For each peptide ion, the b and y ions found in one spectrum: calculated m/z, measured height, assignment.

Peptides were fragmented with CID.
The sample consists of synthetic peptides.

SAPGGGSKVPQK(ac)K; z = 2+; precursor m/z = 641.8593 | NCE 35
317.218 Th, 3 y2
483.754 Th, 3 b11²⁺
485.788 Th, 1 y9²⁺
542.330 Th, 16 y4
562.825 Th, 100 y11²⁺
568.807 Th, 2 b12²⁺
598.343 Th, 2 y12²⁺
741.389 Th, 9 b9
769.493 Th, 1 y6
856.525 Th, 1 y7
913.547 Th, 1 y8
966.500 Th, 2 b11
1027.589 Th, 1 y10
1124.642 Th, 1 y11
1136.606 Th, 3 b12

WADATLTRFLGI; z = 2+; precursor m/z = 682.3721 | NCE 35
258.124 Th, 6 b2
302.207 Th, 6 y3
373.151 Th, 11 b3
410.258 Th, 2 y7²⁺
444.188 Th, 10 b4
449.276 Th, 10 y4
458.238 Th, 10 b8²⁺
460.782 Th, 2 y8²⁺
496.300 Th, 4 y9²⁺
531.772 Th, 20 b9²⁺
545.235 Th, 11 b5
553.814 Th, 3 y10²⁺
588.314 Th, 70 b10²⁺
589.332 Th, 29 y11²⁺
605.377 Th, 19 y5
616.825 Th, 100 b11²⁺
658.320 Th, 22 b6
706.425 Th, 48 y6
759.367 Th, 10 b7
819.509 Th, 29 y7
915.468 Th, 28 b8
920.556 Th, 39 y8
991.594 Th, 11 y9
1062.537 Th, 35 b9
1106.620 Th, 28 y10
1175.621 Th, 38 b10
1177.658 Th, 4 y11
1232.642 Th, 8 b11

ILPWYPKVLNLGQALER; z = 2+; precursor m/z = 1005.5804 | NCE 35
620.872 Th, 1 y11²⁺
669.399 Th, 3 y12²⁺
673.371 Th, 6 b5
750.930 Th, 4 y13²⁺
786.447 Th, 1 y7
892.496 Th, 100 y15²⁺
900.490 Th, 4 y8
949.038 Th, 5 y16²⁺
997.587 Th, 3 b8
1013.574 Th, 7 y9
1112.642 Th, 5 y10
1240.737 Th, 2 y11
1337.790 Th, 39 y12
1500.853 Th, 4 y13
1783.985 Th, 1 y15

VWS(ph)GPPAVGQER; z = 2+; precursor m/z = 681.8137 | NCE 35
286.155 Th, 2 b2
453.153 Th, 1 b3
489.242 Th, 8 y4
588.310 Th, 11 y5
607.228 Th, 1 b5
632.280 Th, 100 y11²⁺
659.347 Th, 2 y6
756.400 Th, 2 y7
853.453 Th, 3 y8
910.474 Th, 4 y9
1077.472 Th, 3 y10

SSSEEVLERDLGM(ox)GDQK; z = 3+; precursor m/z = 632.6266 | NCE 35
262.103 Th, 2 b3
275.171 Th, 10 y2
297.631 Th, 2 y5²⁺
326.142 Th, 6 y6²⁺
382.684 Th, 6 y7²⁺
390.198 Th, 3 y3
391.146 Th, 6 b4
440.197 Th, 4 y8²⁺
447.220 Th, 9 y4
509.246 Th, 14 b9²⁺
518.248 Th, 30 y9²⁺
520.189 Th, 16 b5
566.759 Th, 35 b10²⁺
582.769 Th, 55 y10²⁺
594.255 Th, 28 y5
619.257 Th, 11 b6
623.302 Th, 54 b11²⁺
639.311 Th, 14 y11²⁺
651.277 Th, 45 y6
651.812 Th, 18 b12²⁺
688.846 Th, 30 y12²⁺
725.330 Th, 8 b13²⁺
732.341 Th, 11 b7
753.841 Th, 59 b14²⁺
764.361 Th, 13 y7
811.354 Th, 13 b15²⁺
817.888 Th, 42 y14²⁺
861.384 Th, 100 b8
875.383 Th, 13 b16²⁺
879.388 Th, 14 y8
904.920 Th, 11 y16²⁺
1017.485 Th, 5 b9
1035.489 Th, 2 y9
1132.512 Th, 8 b10
1245.596 Th, 1 b11

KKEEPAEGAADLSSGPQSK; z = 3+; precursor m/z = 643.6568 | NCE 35
234.145 Th, 5 y2
258.642 Th, 2 y5²⁺
342.190 Th, 1 b6²⁺
345.674 Th, 2 y7²⁺
386.240 Th, 2 b3
402.217 Th, 1 y8²⁺
406.711 Th, 5 b7²⁺
435.222 Th, 2 b8²⁺
459.256 Th, 21 y4
470.740 Th, 14 b9²⁺
495.249 Th, 2 y10²⁺
506.259 Th, 21 b10²⁺
515.282 Th, 8 b4
516.278 Th, 50 y5
559.278 Th, 2 y12²⁺
563.772 Th, 56 b11²⁺
603.310 Th, 54 y6
612.335 Th, 8 b5
620.314 Th, 100 b12²⁺
623.799 Th, 1 y13²⁺
663.830 Th, 42 b13²⁺
683.372 Th, 5 b6
690.342 Th, 98 y7
707.844 Th, 56 y15²⁺
735.857 Th, 33 b15²⁺
772.365 Th, 3 y16²⁺
784.384 Th, 2 b16²⁺
803.426 Th, 31 y8
812.415 Th, 11 b7
848.413 Th, 25 b17²⁺
869.436 Th, 2 b8
891.929 Th, 15 b18²⁺
900.934 Th, 6 y18²⁺
918.453 Th, 32 y9
940.473 Th, 8 b9
989.490 Th, 13 y10
1011.511 Th, 4 b10
1060.527 Th, 1 y11
1117.548 Th, 4 y12
1126.537 Th, 4 b11

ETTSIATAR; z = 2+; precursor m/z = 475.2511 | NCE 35
175.119 Th, 6 y1
231.098 Th, 2 b2
246.156 Th, 13 y2
347.204 Th, 27 y3
360.206 Th, 5 y7²⁺
410.730 Th, 2 y8²⁺
418.241 Th, 100 y4
419.177 Th, 18 b4
531.325 Th, 11 y5
532.261 Th, 8 b5
603.298 Th, 2 b6
618.357 Th, 5 y6
719.405 Th, 7 y7
775.383 Th, 2 b8

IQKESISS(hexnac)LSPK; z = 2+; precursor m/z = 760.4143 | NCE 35
242.150 Th, 23 b2
244.166 Th, 9 y2
331.198 Th, 21 y3
370.245 Th, 10 b3
444.282 Th, 3 y4
499.287 Th, 37 b4
538.777 Th, 86 b8²⁺
586.320 Th, 7 b5
595.319 Th, 1 b9²⁺
639.843 Th, 100 y10²⁺
687.362 Th, 2 b11²⁺
699.404 Th, 27 b6
703.872 Th, 17 y11²⁺
734.393 Th, 18 y5
786.436 Th, 12 b7
821.425 Th, 36 y6
934.509 Th, 9 y7
1021.541 Th, 41 y8
1076.547 Th, 42 b8
1150.584 Th, 50 y9
1189.631 Th, 5 b9
1276.663 Th, 6 b10
1278.679 Th, 36 y10

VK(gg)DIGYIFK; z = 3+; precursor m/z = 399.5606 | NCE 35
147.113 Th, 4 y1
171.610 Th, 2 b2²⁺
204.136 Th, 12 y3²⁺
229.124 Th, 10 b3²⁺
285.666 Th, 52 b4²⁺
294.181 Th, 30 y2
314.177 Th, 44 b5²⁺
342.214 Th, 5 b2
370.721 Th, 8 y6²⁺
407.265 Th, 65 y3
428.234 Th, 6 y7²⁺
452.250 Th, 14 b7²⁺
457.241 Th, 12 b3
525.785 Th, 3 b8²⁺
549.303 Th, 7 y8²⁺
570.329 Th, 62 y4
627.350 Th, 100 y5
740.434 Th, 1 y6
790.409 Th, 16 b6
855.461 Th, 2 y7

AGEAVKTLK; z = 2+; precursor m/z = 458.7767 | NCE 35
129.066 Th, 1 b2
147.113 Th, 14 y1
258.108 Th, 25 b3
260.197 Th, 6 y2
294.708 Th, 1 y5²⁺
329.146 Th, 20 b4
330.226 Th, 13 y6²⁺
361.245 Th, 25 y3
385.724 Th, 67 b8²⁺
394.747 Th, 36 y7²⁺
423.258 Th, 100 y8²⁺
428.214 Th, 20 b5
489.340 Th, 37 y4
556.309 Th, 4 b6
588.408 Th, 47 y5
657.357 Th, 8 b7
659.445 Th, 64 y6
770.441 Th, 28 b8
788.488 Th, 18 y7
845.509 Th, 5 y8

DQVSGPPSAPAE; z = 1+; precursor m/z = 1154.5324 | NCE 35
571.272 Th, 1 y6
668.325 Th, 37 y7
725.346 Th, 17 y8
768.352 Th, 6 b8
812.378 Th, 15 y9
839.389 Th, 100 b9
911.447 Th, 5 y10
1007.479 Th, 19 b11
1039.505 Th, 4 y11

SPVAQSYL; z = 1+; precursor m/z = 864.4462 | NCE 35
284.160 Th, 10 b3
295.165 Th, 3 y2
355.198 Th, 17 b4
382.197 Th, 7 y3
483.256 Th, 65 b5
510.256 Th, 19 y4
570.288 Th, 70 b6
581.293 Th, 28 y5
680.361 Th, 8 y6
733.352 Th, 100 b7
777.414 Th, 3 y7

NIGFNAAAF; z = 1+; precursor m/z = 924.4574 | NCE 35
493.241 Th, 9 y5
546.267 Th, 12 b5
617.304 Th, 31 b6
640.309 Th, 6 y6
688.341 Th, 62 b7
697.330 Th, 44 y7
759.378 Th, 100 b8
810.414 Th, 12 y8

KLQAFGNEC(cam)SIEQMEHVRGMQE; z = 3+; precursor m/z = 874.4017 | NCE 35
276.119 Th, 4 y2
370.245 Th, 5 b3
407.159 Th, 2 y3
428.708 Th, 13 y7²⁺
441.282 Th, 9 b4
444.732 Th, 3 b8²⁺
464.181 Th, 2 y4
493.230 Th, 3 y8²⁺
524.748 Th, 1 b9²⁺
558.750 Th, 9 y9²⁺
568.264 Th, 2 b10²⁺
588.350 Th, 17 b5
620.282 Th, 57 y5
622.779 Th, 9 y10²⁺
624.806 Th, 5 b11²⁺
645.372 Th, 10 b6
687.300 Th, 13 y11²⁺
689.327 Th, 6 b12²⁺
719.350 Th, 46 y6
743.842 Th, 10 y12²⁺
753.356 Th, 12 b13²⁺
759.415 Th, 13 b7
787.359 Th, 21 y13²⁺
818.877 Th, 7 b14²⁺
856.409 Th, 82 y7
867.374 Th, 3 y14²⁺
883.398 Th, 2 b15²⁺
888.457 Th, 7 b8
931.895 Th, 11 y15²⁺
951.927 Th, 24 b16²⁺
985.452 Th, 42 y8
988.917 Th, 15 y16²⁺
1001.461 Th, 47 b17²⁺
1017.427 Th, 100 y17²⁺
1048.488 Th, 9 b9
1079.512 Th, 39 b18²⁺
1090.962 Th, 87 y18²⁺
1108.023 Th, 5 b19²⁺
1116.492 Th, 33 y9
1126.480 Th, 98 y19²⁺
1135.520 Th, 15 b10
1173.543 Th, 79 b20²⁺
1190.509 Th, 50 y20²⁺
1237.572 Th, 10 b21²⁺
1244.551 Th, 15 y10
1247.051 Th, 83 y21²⁺
1248.604 Th, 51 b11
1373.594 Th, 15 y11
1377.647 Th, 14 b12
1486.678 Th, 2 y12
1505.705 Th, 4 b13
1573.710 Th, 4 y13
1636.746 Th, 1 b14
1733.740 Th, 2 y14
1765.788 Th, 6 b15